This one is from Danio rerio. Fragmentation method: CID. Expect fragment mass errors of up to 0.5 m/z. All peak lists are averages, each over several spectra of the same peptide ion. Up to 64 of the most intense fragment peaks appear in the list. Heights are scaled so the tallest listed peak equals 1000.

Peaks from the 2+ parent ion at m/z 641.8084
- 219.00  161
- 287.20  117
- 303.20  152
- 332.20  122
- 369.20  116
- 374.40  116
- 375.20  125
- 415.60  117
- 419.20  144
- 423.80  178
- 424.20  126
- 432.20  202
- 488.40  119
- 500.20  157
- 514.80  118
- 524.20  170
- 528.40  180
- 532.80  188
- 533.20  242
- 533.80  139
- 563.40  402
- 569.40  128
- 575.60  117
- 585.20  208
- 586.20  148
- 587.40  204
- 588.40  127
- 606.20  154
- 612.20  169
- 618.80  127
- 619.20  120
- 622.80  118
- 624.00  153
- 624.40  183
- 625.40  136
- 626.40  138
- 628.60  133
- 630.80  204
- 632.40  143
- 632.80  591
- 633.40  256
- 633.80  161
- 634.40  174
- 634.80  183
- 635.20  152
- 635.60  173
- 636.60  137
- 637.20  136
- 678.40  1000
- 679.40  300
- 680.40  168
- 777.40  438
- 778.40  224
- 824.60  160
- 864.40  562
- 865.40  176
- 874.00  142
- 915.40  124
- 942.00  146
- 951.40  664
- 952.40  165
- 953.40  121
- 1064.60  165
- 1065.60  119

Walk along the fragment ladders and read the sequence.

The uncharged mass of the precursor at m/z 641.8084 (2+) is 1281.602 Da.

y series (read from the C-terminus; start 19.018, water plus a proton):
y2 303.20: +284.18 = possibly F + H, or H + M(+15.99), or K/Q + R (order not shown)
y3 432.20: +129.00 = E
y4 563.40: +131.20 = M
y5 678.40: +115.00 = D
y6 777.40: +99.00 = V
y7 864.40: +87.00 = S
y8 951.40: +87.00 = S
y9 1064.60: +113.20 = L/I
The last y ion falls 218.01 short of MH+, which corresponds to possibly A + F, or A + M(+15.99), or C + D, or M + S (order not shown)

b ladder, read from the N-terminal end, beginning with a proton (1.007):
b2 219.00: +217.99 = possibly A + F, or A + M(+15.99), or C + D, or M + S (order not shown)
b3 332.20: +113.20 = L/I
b4 419.20: +87.00 = S

These singly charged ions give only part of the sequence: {217.99}LSSVDME{284.18}. L is written for L/I.

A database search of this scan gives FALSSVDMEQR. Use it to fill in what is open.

FA accounts for the 217.99 gap (calc. 218.106).
QR accounts for the 284.18 gap (calc. 284.160).
The peptide's calculated mass is 1281.602 Da.

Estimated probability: 99%
Labelled peaks:
y5: 678.40
y8: 951.40
prec-H2O^2+: 632.80
y7: 864.40
y6: 777.40
y4: 563.40
y5 13C: 679.40
y6 13C: 778.40
b6-H2O: 587.40
y3: 432.20
y9^2+: 532.80
y7 13C: 865.40
y8 13C: 952.40
y9: 1064.60
b2: 219.00
y2: 303.20
b4: 419.20
b3: 332.20
y9 13C: 1065.60